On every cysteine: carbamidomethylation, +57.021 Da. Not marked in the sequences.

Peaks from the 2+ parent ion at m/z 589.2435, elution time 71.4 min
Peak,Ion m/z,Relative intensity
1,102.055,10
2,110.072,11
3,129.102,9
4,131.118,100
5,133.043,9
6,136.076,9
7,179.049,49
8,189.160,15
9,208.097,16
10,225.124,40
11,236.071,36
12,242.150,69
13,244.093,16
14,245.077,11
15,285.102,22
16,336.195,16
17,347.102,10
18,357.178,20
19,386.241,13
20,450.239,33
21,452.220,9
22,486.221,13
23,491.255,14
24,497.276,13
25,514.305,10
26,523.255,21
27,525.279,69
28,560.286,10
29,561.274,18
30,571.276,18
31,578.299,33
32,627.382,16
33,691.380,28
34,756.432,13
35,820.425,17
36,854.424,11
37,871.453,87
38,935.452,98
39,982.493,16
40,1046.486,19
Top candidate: NDENLGGIEGC (confidence 60%)
Peak identities: y1 179.049; y2 236.071; y3-18 347.102; imm(E) 102.055; imm(C(cam)) 133.043

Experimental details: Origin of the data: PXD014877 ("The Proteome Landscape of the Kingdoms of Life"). Proteins were digested with trypsin. The mass spectrometer used was Q Exactive, with HCD as the fragmentation method.